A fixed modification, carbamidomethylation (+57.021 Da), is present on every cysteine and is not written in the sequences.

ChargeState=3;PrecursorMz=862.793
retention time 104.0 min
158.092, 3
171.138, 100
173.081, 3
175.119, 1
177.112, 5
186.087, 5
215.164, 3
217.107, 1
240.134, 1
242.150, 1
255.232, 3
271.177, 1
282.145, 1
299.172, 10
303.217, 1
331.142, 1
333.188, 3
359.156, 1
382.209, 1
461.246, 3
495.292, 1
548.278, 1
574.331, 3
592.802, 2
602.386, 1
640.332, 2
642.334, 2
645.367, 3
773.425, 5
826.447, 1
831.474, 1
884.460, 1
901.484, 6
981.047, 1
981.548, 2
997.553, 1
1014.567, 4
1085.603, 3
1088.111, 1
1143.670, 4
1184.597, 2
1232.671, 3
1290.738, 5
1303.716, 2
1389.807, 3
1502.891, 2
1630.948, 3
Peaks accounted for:
ion	m/z
y1 +R	175.119
y3 +SA	333.188
y4 +Q	461.246
y5 +L	574.331
y6 +A	645.367
y7 +Q	773.425
y8 +Q	901.484
y9 +L	1014.567
y10 +A	1085.603
y11 +F	1232.671
y12 +A	1303.716
b4	359.156
b7 +PAI	640.332
b12	1184.597
y1-NH3	158.092
y8-NH3	884.460
AVA internal	242.150
Sequence: ATGEPAICLSIAVAFALQQALQSAR
Conf.: 0.99
Modified residues: only the fixed ones
Monoisotopic mass: 2585.3636 Da
Bond coverage: 14 of 24
Source protein: Aldehyde oxidase 1 (AOX1, Q9VF53)
Position in protein: 1214-1238
Measured neutral mass: 2585.357 Da
Probably mixed in: NAIITLCGIGALVFGTQAAIKDIVK, charge 3, m/z 862.83; its peaks: b2 186.087, b3 299.172, y5 602.386, y11 1143.670, y12 1290.738, y13 1389.807, y14 1502.891, y16 1630.948

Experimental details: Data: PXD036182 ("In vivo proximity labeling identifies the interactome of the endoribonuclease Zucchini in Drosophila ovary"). The sample originates from Drosophila melanogaster. Experimental condition: material: ovary; extract: streptavidin-enriched biotinylated peptides. The digestion used trypsin. Instrument and fragmentation method: Orbitrap Eclipse, HCD.